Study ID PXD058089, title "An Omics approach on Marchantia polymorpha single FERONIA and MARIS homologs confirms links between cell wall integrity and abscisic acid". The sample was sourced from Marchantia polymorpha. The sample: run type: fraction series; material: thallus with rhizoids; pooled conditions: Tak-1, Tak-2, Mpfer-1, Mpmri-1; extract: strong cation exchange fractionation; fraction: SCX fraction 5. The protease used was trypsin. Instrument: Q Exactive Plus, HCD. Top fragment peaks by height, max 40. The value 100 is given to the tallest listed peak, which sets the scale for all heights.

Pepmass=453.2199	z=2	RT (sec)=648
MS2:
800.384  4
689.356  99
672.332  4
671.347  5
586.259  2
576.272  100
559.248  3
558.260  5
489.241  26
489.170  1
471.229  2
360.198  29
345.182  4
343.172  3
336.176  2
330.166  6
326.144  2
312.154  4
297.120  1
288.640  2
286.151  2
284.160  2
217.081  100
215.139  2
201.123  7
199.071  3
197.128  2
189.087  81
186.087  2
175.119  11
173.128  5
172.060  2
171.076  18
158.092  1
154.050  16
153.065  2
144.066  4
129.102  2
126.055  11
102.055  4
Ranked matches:
#1 SELSEGQR: confident, 99%
Modified residues: none; Monoisotopic mass: 904.4250 Da; Share of listed intensity explained: 88%; Cleavages seen: 5 of 7; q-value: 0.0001; Neutral mass: 904.425 Da
Interpreted peaks: y1 175.119; y3 360.198; y4 489.241; y5 576.272; y5²⁺ 288.640; y6 689.356; y6²⁺ 345.182; b2 217.081; b3 330.166; y1-NH3 158.092; y2-NH3 286.151; y3-NH3 343.172; y4-H2O 471.229; y5-H2O 558.260; y5-NH3 559.248; y6-H2O 671.347; y6-NH3 672.332; y6-H2O²⁺ 336.176; y7-H2O 800.384; b2-H2O 199.071; b3-H2O 312.154; a2 189.087; int LS-CO 173.128; int GQ 186.087; int LS 201.123; E immonium 102.055